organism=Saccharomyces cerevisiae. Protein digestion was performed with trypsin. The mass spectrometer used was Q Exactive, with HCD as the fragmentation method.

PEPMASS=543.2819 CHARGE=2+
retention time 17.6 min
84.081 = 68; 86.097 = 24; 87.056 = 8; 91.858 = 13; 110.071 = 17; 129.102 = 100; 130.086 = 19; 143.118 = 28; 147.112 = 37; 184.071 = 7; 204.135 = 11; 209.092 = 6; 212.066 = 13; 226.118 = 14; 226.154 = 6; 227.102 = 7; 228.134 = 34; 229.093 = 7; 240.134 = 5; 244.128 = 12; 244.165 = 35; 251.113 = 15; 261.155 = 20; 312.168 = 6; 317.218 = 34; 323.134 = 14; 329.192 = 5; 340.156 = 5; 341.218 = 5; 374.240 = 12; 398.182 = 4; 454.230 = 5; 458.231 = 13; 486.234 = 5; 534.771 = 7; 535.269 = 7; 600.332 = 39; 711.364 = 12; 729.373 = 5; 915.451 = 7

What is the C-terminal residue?
K, that is, lysine.

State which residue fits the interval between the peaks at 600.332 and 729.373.
Gap: 129.041 | Match: glutamate (E) | Residue mass: 129.043

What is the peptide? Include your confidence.
NNKEPELNK (0.99)

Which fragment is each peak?
Imm-K-NH3 at 84.081 | Imm-L/I at 86.097 | a1 at 87.056 | y1-H2O at 129.102 | y1-NH3 at 130.086 | y1 at 147.112 | b2-NH3 at 212.066 | b2 at 229.093 | y2-NH3 at 244.128 | y2 at 261.155 | a3 at 329.192 | b3-NH3 at 340.156 | y3 at 374.240 | internal PELN at 454.230 | a4 at 458.231 | b4 at 486.234 | precursor-NH3²⁺ at 534.771 | precursor-NH3²⁺ iso1 at 535.269 | y5 at 600.332 | y6-H2O at 711.364 | y6 at 729.373

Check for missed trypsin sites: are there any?
missed=1; after K3.

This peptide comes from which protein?
FACT complex subunit SPT16 (SPT16, P32558), residues 106 to 114.

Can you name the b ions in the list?
b2 and b4.